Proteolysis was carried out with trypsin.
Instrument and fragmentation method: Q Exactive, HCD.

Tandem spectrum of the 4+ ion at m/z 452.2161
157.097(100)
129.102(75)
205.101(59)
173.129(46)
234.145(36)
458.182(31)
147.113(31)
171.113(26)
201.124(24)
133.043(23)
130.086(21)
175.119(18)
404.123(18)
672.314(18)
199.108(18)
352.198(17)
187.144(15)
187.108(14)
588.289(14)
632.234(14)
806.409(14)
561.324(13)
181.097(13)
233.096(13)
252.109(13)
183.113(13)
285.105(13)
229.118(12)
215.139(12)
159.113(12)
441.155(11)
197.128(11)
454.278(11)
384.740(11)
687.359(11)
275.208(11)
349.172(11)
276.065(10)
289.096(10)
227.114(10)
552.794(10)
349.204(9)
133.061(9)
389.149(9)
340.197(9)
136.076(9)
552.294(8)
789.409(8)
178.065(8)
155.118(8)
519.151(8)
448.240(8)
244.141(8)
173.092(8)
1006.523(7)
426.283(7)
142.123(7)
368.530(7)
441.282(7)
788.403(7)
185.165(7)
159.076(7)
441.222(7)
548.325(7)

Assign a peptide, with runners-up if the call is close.
IDC[Carbamidomethyl]QDAPTVEEC[Carbamidomethyl]IKK 99%

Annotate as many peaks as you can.
147.113 is y1 | 275.208 is y2 | 548.325 is y4 | 806.409 is y6 | 1006.523 is y8 | 552.294 is y9^2 | 368.530 is y9^3 | 229.118 is b2 | 389.149 is b3 | 632.234 is b5 | 129.102 is y1-18 | 130.086 is y1-17 | 788.403 is y6-18 | 201.124 is a2 | 133.043 is imm. C(cam) | 552.794 is y9^2 13C
Probable co-eluting peptide: SRPLKDVLVDSK/3 at m/z 452.93, with 234.145 is y2 | 244.141 is b2 | 349.172 is y3 | 448.240 is y4 | 454.278 is b4 | 561.324 is y5